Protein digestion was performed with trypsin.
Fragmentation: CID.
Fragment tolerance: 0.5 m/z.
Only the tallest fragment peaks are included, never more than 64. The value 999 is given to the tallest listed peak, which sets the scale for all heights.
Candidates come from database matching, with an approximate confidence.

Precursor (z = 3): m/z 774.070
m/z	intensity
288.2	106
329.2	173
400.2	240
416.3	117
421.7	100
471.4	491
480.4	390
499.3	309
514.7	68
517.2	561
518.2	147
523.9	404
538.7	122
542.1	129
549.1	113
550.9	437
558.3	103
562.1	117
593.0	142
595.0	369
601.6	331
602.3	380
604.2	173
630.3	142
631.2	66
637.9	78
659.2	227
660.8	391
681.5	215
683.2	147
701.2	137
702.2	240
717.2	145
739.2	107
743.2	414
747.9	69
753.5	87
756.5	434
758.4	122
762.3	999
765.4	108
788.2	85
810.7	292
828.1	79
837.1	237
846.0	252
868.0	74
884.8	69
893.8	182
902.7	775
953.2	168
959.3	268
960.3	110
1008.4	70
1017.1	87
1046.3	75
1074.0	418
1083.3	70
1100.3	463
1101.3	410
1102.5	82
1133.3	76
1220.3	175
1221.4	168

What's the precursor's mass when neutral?
That works out to 2319.188 Da: (m/z − 1.00728) × 3.

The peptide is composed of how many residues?
It has 21 residues.

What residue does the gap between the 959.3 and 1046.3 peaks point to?
Measured gap 87.0 versus residue mass 87.0: a match to serine (S).

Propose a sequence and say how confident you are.
(tmt)-TGSSPNSVSSSPTNSAITQLR, confident

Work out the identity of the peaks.
288.2 y(2), 416.3 y(3), 517.2 y(4), 518.2 y(4) iso1, 550.9 y(10)^2, 558.3 b(10)-H2O^2, 562.1 b(4), 601.6 b(11)-H2O^2, 630.3 y(5), 631.2 y(5) iso1, 637.9 y(12)^2, 659.2 b(5) or b(12)^2, 681.5 y(13)^2, 765.4 y(15)-H2O^2, 788.2 y(7), 810.7 b(15)^2, 846.0 b(16)^2, 902.7 b(17)^2 or y(8), 953.2 b(18)^2, 959.3 b(8), 960.3 b(8) iso1, 1017.1 b(19)^2, 1046.3 b(9), 1074.0 b(20)^2, 1100.3 y(10), 1133.3 b(10)

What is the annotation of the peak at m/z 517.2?
The ion y(4) gives the peak at m/z 517.2; it corresponds to the last 4 residues (TQLR), charge 1+.

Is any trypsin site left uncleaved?
No missed cleavages.

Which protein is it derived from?
Zinc finger E-box-binding homeobox 2 (Zeb2, Q9R0G7), residues 350 to 370.